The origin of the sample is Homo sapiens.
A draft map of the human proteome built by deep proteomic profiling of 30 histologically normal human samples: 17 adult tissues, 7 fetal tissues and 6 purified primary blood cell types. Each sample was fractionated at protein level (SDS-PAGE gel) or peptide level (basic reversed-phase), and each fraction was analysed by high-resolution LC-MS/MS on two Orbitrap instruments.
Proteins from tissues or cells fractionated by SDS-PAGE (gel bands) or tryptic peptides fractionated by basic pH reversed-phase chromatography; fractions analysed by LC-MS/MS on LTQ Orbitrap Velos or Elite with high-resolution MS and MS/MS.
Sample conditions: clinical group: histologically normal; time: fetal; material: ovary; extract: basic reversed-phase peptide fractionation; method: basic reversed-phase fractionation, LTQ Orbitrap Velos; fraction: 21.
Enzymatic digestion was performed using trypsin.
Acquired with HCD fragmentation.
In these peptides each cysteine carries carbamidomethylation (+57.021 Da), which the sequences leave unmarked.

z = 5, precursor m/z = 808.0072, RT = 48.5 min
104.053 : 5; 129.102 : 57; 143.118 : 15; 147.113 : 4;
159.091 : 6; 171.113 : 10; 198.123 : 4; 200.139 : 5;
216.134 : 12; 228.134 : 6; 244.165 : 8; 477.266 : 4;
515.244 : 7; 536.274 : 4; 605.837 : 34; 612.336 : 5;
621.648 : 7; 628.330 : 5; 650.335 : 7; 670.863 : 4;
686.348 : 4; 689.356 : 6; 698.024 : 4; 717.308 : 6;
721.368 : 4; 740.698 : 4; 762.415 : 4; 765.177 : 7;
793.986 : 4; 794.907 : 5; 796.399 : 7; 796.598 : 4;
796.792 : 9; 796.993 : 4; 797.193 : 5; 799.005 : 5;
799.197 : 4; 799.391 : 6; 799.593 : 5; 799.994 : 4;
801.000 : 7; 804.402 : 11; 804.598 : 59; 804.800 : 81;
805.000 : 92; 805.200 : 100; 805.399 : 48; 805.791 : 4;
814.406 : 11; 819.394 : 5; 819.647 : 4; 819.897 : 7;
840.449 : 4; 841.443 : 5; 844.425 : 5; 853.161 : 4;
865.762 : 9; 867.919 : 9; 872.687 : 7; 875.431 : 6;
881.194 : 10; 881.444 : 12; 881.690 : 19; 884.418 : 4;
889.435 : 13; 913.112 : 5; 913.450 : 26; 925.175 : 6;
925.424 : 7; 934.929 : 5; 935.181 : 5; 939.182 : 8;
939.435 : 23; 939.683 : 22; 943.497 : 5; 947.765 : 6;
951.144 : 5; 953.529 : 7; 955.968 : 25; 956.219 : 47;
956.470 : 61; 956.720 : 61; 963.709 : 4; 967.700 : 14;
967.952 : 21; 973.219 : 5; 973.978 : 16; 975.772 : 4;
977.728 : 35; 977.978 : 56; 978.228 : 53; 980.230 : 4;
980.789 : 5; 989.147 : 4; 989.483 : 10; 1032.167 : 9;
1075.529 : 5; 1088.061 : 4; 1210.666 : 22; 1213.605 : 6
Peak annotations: 147.113 y1 | 762.415 y8 | 867.919 y16^2 | 621.648 y17^3 | 989.483 y18^2 | 740.698 y20^3 | 865.762 y23^3 | 889.435 y24^3 | 913.112 y25^3 | 989.147 y27^3 | 1032.167 y28^3 | 216.134 b2 | 515.244 b5 | 628.330 b6 | 814.406 b7 | 536.274 b9^2 | 650.335 b11^2 | 721.368 b13^2 | 794.907 b14^2 | 844.425 b15^2 | 129.102 y1-18 | 198.123 b2-18 | 796.399 b7-18 | 804.402 precursor-18^5 | 804.598 precursor-17^5 | 104.053 immonium M | 159.091 immonium W | 804.800 precursor-17^5 M+1 | 805.000 precursor-17^5 M+2 | 805.200 precursor-17^5 M+3
Best candidate: KSPSDLWKEDLAAFVEELDKVESQEREDVLAGMSGK
Certainty: 0.90
Formula: C175H279N45O62S | Monoisotopic mass: 4034.9783 Da | Precursor error: +5.3 ppm | Measured neutral mass: 4035.000 Da | Residues whose order the peaks leave open: K1-S2, P3-D5, D10-L11, E17-L18, V21-D28, V29-G35